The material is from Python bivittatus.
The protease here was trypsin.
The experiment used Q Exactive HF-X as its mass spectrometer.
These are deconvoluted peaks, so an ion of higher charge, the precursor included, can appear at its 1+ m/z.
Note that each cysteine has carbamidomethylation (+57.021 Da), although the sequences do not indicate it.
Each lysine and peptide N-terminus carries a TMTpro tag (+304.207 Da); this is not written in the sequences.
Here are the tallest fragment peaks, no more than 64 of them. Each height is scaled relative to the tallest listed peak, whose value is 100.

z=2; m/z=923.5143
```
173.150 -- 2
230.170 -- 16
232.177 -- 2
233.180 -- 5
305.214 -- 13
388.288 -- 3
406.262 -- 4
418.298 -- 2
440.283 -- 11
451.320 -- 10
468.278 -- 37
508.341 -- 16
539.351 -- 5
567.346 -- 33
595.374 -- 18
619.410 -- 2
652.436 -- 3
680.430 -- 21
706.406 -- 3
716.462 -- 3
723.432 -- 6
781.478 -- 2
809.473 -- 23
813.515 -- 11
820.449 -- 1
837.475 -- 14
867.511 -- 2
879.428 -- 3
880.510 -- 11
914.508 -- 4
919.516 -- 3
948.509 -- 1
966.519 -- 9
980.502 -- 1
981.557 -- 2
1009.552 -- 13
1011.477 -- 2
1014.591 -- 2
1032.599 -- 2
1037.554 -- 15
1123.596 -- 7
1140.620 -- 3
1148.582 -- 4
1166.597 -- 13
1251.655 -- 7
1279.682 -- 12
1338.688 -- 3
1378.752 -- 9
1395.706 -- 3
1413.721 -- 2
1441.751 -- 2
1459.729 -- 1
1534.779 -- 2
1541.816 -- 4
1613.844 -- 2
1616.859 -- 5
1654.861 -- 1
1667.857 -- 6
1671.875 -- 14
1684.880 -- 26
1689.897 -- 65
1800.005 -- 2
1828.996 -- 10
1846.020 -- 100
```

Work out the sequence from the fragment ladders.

In neutral form, the 2+ precursor at m/z 923.5143 has a mass of 1845.014 Da.

Starting from water plus a proton (19.018), the y series reads from the C-terminus:
y1 451.320: +432.302 = K(+304.21)
y2 508.341: +57.021 = G
y3 595.374: +87.033 = S
y4 723.432: +128.058 = Q
y5 837.475: +114.043 = N
y6 966.519: +129.044 = E
y7 1037.554: +71.035 = A
y8 1166.597: +129.043 = E
y9 1279.682: +113.085 = L/I
y10 1378.752: +99.070 = V
Between the last y ion and the whole peptide (MH+): 467.27 = Y with the terminal +304.21

Beginning at a proton (1.007), read the b ions from the N-terminus:
b1 468.278: +467.271 = Y with the terminal +304.21
b2 567.346: +99.068 = V
b3 680.430: +113.084 = L/I
b4 809.473: +129.043 = E
b5 880.510: +71.037 = A
b6 1009.552: +129.042 = E
b7 1123.596: +114.044 = N
b8 1251.655: +128.059 = Q
b9 1338.688: +87.033 = S
b10 1395.706: +57.018 = G
Mass difference, last b ion to MH+ minus H2O: 432.30 = K(+304.21)

Match = YVIEAENQSGK, mass (calc.) = 1845.013 Da. The steps do not tell L from I, so the letters chosen there are not shown by the ladders.

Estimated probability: 0.99
Ion assignments: 305.214 cleaved tag; 440.283 a1; 451.320 y1; 468.278 b1; 508.341 y2; 539.351 a2; 567.346 b2; 595.374 y3; 652.436 a3; 680.430 b3; 706.406 y4-NH3; 723.432 y4; 781.478 a4; 809.473 b4; 820.449 y5-NH3; 837.475 y5; 880.510 b5; 914.508 parent-H2O^2; 948.509 y6-H2O; 966.519 y6; 981.557 a6; 1009.552 b6; 1037.554 y7; 1123.596 b7; 1148.582 y8-H2O; 1166.597 y8; 1251.655 b8; 1279.682 y9; 1338.688 b9; 1378.752 y10; 1395.706 b10; 1846.020 parent